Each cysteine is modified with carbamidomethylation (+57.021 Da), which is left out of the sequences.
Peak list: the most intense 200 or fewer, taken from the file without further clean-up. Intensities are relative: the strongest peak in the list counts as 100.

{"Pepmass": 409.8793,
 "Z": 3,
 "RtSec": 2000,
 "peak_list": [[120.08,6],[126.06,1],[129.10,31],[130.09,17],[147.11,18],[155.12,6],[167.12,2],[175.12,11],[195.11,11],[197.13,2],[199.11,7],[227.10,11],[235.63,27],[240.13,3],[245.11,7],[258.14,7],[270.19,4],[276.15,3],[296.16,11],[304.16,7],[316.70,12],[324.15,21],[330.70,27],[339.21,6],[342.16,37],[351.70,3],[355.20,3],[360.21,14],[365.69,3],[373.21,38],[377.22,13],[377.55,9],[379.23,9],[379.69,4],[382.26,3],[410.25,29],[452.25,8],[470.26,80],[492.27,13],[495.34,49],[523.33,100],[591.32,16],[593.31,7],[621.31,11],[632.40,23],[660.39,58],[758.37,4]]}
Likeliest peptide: RLS(+79.97)ALHPPEK [99%]
Chemical formula: C51H87N16O17P
Calculated mass: 1226.6173 Da
Explained intensity: 71%
Backbone bonds with an ion: 6 of 9
From protein: Signal recognition particle receptor subunit alpha (SRPRA, P08240)
Protein positions: 471-480
Neutral mass: 1226.616 Da
Order not fixed by the main ion series: R1-L2, S3-L5
Peak identities: 523.33 b5-H3PO4, 470.26 y4, 660.39 b6-H3PO4, 373.21 y3, 129.10 y1-H2O, 235.63 y4^2, 330.70 b6-H3PO4^2, 324.15 internal PPE, 147.11 y1, 130.09 y1-NH3, 492.27 b9-H3PO4^2, 377.22 parent-H3PO4^3, 227.10 internal PE, 621.31 b5, 195.11 internal PP, 377.55 parent-H3PO4^3 iso1, 379.23 b7-H3PO4^2, 452.25 y4-H2O, 304.16 y5^2, 593.31 a5, 258.14 y2-H2O, 199.11 internal PE-CO, 339.21 b3-H3PO4, 758.37 b6, 379.69 b6^2, 270.19 b2, 276.15 y2, 355.20 y3-H2O, 351.70 y6-H2O^2, 167.12 internal PP-CO

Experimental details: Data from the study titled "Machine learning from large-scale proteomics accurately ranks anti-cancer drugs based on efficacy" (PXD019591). Sample organism: Homo sapiens. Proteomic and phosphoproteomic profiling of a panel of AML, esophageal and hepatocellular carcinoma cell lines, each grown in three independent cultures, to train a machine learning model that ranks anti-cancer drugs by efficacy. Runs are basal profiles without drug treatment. The proteins had been digested by trypsin. Acquisition was done on Q Exactive Plus.